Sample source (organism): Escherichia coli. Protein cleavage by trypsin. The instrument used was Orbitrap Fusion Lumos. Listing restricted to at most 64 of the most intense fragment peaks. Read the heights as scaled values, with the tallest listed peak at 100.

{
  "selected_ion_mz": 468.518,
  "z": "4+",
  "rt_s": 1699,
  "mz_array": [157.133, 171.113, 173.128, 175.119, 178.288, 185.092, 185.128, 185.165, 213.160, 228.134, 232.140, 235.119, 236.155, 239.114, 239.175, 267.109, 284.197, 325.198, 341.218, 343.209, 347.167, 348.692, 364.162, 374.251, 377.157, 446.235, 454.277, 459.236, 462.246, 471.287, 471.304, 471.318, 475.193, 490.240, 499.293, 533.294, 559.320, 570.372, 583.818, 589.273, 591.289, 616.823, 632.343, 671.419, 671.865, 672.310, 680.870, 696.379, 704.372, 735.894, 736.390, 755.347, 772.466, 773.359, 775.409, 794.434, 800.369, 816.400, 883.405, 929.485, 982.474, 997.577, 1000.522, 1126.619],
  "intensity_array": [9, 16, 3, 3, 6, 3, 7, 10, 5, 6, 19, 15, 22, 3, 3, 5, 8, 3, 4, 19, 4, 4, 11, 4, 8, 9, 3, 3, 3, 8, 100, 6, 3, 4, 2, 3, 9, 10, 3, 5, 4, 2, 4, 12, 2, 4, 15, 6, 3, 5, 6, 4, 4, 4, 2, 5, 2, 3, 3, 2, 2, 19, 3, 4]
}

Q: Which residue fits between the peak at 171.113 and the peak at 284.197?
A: The difference is 113.084, which corresponds to leucine or isoleucine (L/I), residue mass 113.084.

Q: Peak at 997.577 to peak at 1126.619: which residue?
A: That is a gap of 129.042, so it matches glutamate (E) (residue mass 129.043).

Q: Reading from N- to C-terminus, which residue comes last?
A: Lysine (K)

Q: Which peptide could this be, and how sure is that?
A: VALVQPHEPGATTVPARK, probability 99%

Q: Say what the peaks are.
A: 471.304 = y4+, 236.155 = y4++, 997.577 = y10+, 171.113 = b2+, 680.870 = y13++, 235.119 = internal-PH, 671.419 = y6+, 364.162 = internal-PHE, 570.372 = y5+, 185.165 = internal-LV-CO, 157.133 = internal-AL-CO, 284.197 = b3+, 185.128 = internal-AL, 736.390 = y14-NH3++, 228.134 = internal-VQ, 589.273 = internal-PHEPGA, 213.160 = internal-LV, 267.109 = internal-HE, 735.894 = y14-H2O++, 794.434 = y15++, 632.343 = y12++, 1126.619 = y11+, 772.466 = y7+, 374.251 = y3+, 341.218 = internal-LVQ, 325.198 = internal-PAR, 239.114 = internal-HE-CO, 454.277 = y4-NH3+, 462.246 = internal-VQPH, 671.865 = y13-H2O++, 499.293 = y10++

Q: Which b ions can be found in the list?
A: b2 and b3.

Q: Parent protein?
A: Beta sliding clamp (dnaN, P0A990), residues 57 to 74.